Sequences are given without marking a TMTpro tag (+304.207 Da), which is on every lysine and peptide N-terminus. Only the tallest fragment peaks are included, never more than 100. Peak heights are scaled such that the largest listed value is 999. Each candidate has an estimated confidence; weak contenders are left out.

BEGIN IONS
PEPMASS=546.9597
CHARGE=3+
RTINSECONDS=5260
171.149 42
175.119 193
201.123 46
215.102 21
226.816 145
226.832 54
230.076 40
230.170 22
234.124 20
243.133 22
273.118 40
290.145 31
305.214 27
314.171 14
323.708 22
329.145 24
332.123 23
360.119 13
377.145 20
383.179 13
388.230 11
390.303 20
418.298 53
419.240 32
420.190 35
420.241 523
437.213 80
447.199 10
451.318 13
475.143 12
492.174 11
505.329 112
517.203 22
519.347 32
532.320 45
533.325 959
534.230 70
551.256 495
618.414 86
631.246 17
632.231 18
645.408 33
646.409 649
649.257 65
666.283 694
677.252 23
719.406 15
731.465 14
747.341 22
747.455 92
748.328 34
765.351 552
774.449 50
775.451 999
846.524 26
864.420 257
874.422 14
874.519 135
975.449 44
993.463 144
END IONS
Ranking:
1. DLLEVVDNFDR - 0.99
Modified residues: only the fixed ones
Monoisotopic mass: 1637.8585 Da
Protein's organism: Bdellovibrio bacteriovorus
Stretches of unproven order: none
Identified fragments: [(175.119, "y1"), (215.102, "internal VD"), (230.076, "internal DN"), (243.133, "internal LE"), (273.118, "y2-NH3"), (290.145, "y2"), (305.214, "tag ion"), (314.171, "internal VVD"), (329.145, "internal VDN"), (377.145, "internal DNF"), (383.179, "y6++"), (420.190, "y3-NH3"), (420.241, "b1"), (437.213, "y3"), (492.174, "internal DNFD"), (505.329, "a2"), (533.325, "b2"), (534.230, "y4-NH3"), (551.256, "y4"), (618.414, "a3"), (646.409, "b3"), (649.257, "y5-NH3"), (666.283, "y5"), (747.341, "y6-H2O"), (747.455, "a4"), (748.328, "y6-NH3"), (765.351, "y6"), (775.451, "b4"), (846.524, "a5"), (864.420, "y7"), (874.519, "b5"), (975.449, "y8-H2O"), (993.463, "y8")]

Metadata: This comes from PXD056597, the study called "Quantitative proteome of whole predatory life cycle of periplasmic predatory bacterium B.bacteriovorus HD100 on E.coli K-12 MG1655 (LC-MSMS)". Taxon: Bdellovibrio bacteriovorus HD100. Conditions of this sample: strain: HD100 and K-12 MG1655; material: cell pellet; genotype: wild type; medium: Ca/HEPES buffer. Enzymatic digestion was performed using trypsin. The measurements were made on Orbitrap Fusion Lumos.